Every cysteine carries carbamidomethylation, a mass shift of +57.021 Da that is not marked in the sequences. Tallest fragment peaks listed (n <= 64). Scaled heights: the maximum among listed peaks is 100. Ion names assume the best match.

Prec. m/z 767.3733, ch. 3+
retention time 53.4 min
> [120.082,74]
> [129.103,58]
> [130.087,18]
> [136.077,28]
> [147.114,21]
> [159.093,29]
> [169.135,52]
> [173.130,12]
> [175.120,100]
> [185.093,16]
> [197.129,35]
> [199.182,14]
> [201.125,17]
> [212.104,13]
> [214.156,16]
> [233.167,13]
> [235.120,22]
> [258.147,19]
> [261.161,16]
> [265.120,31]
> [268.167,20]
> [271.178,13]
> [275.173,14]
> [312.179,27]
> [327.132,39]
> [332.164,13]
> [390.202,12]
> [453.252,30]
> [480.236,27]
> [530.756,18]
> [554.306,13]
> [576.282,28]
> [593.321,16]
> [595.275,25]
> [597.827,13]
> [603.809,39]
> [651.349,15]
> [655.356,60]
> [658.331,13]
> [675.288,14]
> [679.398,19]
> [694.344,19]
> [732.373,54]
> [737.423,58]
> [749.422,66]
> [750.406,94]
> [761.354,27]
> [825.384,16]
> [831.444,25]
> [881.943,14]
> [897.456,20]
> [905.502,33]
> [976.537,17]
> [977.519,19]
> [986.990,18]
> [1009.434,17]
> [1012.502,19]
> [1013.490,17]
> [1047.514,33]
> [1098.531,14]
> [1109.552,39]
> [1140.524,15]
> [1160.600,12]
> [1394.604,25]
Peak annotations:
- Imm-F, 120.082
- y1-H2O, 129.103
- y1-NH3, 130.087
- Imm-Y, 136.077
- y1, 147.114
- Imm-W, 159.093
- y2-NH3, 258.147
- a2, 265.120
- y2, 275.173
- y3, 390.202
- y4, 576.282
- y5-NH3, 658.331
- y6, 732.373
- y7, 831.444
- b8-H2O, 1009.434
- b17++, 1013.490
- y9, 1047.514
- b9, 1140.524
- y10, 1160.600
Assignment: EYFESKQDLLSEVGVWDQK (prob. 0.90)
Modified residues: none; Chemical formula: C104H154N24O35; Calculated mass: 2299.1008 Da; Precursor error: -1.2 ppm; Matched intensity: 30%; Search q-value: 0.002; From protein: Small ribosomal subunit protein mS31 (LOC113501796, A0A7E5WDV3); Residues: 338-356; Taxon: Trichoplusia ni; Precursor neutral mass: 2299.098 Da

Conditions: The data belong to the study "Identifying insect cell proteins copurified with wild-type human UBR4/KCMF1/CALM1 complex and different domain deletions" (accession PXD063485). The origin of the sample is Trichoplusia ni. Experimental condition: strain: High Five cells; material: purified recombinant human UBR4/KCMF1/CALM1 complex with copurified insect proteins; extract: HisTrap affinity and size-exclusion purification. Proteins were proteolysed with trypsin. How were the spectra acquired? On Orbitrap Exploris 480, using HCD.